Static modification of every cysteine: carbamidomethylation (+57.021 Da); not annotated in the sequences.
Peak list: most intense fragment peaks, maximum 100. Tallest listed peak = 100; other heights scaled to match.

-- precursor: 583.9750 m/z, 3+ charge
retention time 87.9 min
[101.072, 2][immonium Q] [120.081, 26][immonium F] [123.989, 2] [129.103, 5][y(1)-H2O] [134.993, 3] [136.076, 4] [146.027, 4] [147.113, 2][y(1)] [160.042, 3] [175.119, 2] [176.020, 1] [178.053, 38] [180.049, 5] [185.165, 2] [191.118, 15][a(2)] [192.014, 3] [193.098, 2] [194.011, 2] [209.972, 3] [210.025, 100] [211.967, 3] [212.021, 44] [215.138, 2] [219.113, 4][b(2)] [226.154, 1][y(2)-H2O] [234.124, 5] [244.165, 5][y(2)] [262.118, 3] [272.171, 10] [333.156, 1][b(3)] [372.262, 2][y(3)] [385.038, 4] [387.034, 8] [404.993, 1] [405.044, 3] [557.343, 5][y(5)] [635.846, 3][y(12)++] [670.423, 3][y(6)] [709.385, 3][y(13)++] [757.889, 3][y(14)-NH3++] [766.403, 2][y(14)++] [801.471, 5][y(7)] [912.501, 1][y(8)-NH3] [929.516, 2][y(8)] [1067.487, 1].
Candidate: AFNFGNGLQMLGQKPK [confident]
Chemical formula: C79H124N22O21S; Error: -0.0 ppm; Matched intensity: 26%; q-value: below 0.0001; From protein: Fatty acid CoA ligase Acsl3 (ACSL3, O95573)

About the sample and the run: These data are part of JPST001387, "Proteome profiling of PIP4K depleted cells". Derived from Homo sapiens. The proteins were cleaved with trypsin. Data were collected on Q Exactive.